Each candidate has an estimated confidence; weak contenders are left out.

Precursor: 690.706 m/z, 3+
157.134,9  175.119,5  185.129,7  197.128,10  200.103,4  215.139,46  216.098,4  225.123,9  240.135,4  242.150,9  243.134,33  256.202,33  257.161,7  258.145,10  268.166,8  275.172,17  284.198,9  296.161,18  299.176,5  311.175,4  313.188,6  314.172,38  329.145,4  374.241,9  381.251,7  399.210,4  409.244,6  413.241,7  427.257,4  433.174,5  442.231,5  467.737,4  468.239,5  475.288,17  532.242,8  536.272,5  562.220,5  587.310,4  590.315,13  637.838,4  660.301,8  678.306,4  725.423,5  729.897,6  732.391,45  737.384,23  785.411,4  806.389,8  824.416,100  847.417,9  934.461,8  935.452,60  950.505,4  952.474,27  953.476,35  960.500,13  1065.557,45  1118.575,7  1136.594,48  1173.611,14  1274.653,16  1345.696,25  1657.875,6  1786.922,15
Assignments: y1 (175.119); y3 (399.210); y4 (536.272); y6 (732.391); y7 (847.417); y8 (960.500); y11 (1173.611); y11^2 (587.310); y12 (1274.653); y12^2 (637.838); y13 (1345.696); y14^2 (729.897); y16 (1657.875); y17 (1786.922); y18^2 (950.505); b2 (284.198); b3 (413.241); b6 (725.423); y15-NH3^2 (785.411); a2 (256.202); internal TGG (216.098); internal LEA-H2O (296.161); internal AQI (313.188); internal LEA (314.172); internal EAQ (329.145); internal LEAQ (442.231)
Sequence: (cam)-LLEAQIATGGVIDPVHSHR
Match confidence: 80%
Other possibilities: none of these, 20%
Observed mass: 2069.096 Da

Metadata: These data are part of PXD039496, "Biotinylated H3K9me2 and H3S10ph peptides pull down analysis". The specimen is from Mus musculus. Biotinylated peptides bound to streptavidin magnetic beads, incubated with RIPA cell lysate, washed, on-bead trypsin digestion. Recorded for this sample: strain: EGFP-SSC cell line; material: spermatogonial stem cell lysate; time: 48 h differentiation co-culture; extract: biotin-streptavidin peptide pull-down, on-bead digest. Peptides were produced with trypsin as the protease. Data acquired on Orbitrap Fusion Lumos. These are deconvoluted peaks, so an ion of higher charge, the precursor included, can appear at its 1+ m/z.